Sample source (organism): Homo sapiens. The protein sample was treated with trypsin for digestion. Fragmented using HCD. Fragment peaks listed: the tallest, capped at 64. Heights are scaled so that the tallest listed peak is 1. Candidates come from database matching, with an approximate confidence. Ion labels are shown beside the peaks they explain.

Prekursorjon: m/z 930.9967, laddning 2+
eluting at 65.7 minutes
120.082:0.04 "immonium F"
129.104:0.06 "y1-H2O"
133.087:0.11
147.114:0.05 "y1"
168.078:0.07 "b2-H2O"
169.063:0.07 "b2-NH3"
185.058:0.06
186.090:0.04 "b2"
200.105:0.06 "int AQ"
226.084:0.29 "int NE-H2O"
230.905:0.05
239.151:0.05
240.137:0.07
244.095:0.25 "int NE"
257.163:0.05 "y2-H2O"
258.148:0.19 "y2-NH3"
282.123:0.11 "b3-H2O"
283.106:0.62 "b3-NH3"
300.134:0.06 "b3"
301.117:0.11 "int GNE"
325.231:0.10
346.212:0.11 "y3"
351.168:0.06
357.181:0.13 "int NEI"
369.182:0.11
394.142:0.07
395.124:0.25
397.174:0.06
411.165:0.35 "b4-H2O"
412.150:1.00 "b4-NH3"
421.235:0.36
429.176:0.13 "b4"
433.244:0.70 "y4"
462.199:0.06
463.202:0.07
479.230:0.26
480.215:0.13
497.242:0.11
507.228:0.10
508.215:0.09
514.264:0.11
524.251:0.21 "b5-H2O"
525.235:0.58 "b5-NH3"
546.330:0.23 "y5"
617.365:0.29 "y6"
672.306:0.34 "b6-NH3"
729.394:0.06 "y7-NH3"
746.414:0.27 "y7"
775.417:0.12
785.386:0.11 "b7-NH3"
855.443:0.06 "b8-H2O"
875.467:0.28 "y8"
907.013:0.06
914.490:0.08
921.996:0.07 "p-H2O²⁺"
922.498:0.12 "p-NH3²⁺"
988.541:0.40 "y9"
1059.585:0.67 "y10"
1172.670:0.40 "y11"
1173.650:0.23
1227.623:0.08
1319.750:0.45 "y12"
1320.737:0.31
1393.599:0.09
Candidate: QGNEIFLALEEAISAQK
Probability: 0.99
Modifications: none; Molecular formula: C82H133N21O28; Explained intensity: 74%; Bonds covered: 14 of 16; From protein: Docking protein 2 (DOK2, O60496); Species: Homo sapiens; Order not fixed by the main ion series: Q1-G2, A15-Q16